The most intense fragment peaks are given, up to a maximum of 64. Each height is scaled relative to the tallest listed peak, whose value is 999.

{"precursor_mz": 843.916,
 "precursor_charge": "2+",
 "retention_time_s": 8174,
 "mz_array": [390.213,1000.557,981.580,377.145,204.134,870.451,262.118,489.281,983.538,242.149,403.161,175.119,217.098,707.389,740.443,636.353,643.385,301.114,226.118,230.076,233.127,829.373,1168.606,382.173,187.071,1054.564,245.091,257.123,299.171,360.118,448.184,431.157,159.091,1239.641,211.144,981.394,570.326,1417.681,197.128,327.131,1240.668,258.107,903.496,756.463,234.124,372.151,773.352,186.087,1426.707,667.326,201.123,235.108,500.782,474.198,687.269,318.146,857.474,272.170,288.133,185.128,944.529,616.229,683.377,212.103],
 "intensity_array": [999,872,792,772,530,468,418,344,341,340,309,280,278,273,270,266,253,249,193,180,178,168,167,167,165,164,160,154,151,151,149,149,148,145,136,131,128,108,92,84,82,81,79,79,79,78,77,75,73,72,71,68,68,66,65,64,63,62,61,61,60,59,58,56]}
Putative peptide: FNDAANALYAFVWGK
Chance of being right: 99%
Elemental formula: C81H111N19O21; Share of listed intensity explained: 56%; Backbone bonds with an ion: 12 of 14; Species: Ruegeria pomeroyi; Observed mass: 1685.817 Da; Order not shown by the fragments: F1-N2, G14-K15
Marked peaks:
- immonium W, 159.091
- internal AL, 185.128
- internal AN, 186.087
- internal DA, 187.071
- y2, 204.134
- internal ND, 230.076
- a2, 234.124
- internal YA, 235.108
- b2-NH3, 245.091
- internal AAN, 257.123
- internal DAA, 258.107
- b2, 262.118
- internal NAL, 299.171
- internal NDA, 301.114
- b3-NH3, 360.118
- internal NDAA, 372.151
- b3, 377.145
- internal YAF, 382.173
- y3, 390.213
- b4-NH3, 431.157
- b4, 448.184
- y4, 489.281
- b6-NH3, 616.229
- y5, 636.353
- b7-NH3, 687.269
- y6, 707.389
- y7, 870.451
- y8, 983.538
- y9, 1054.564
- y10, 1168.606
- y11, 1239.641

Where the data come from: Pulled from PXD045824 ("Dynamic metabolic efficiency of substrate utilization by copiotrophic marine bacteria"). Organisms in this study: Alteromonas macleodii and Ruegeria pomeroyi DSS-3. Sample conditions: strain: DSS-3; material: cells; medium: acetate. Peptides were produced with trypsin as the protease. The instrument used was Orbitrap Fusion.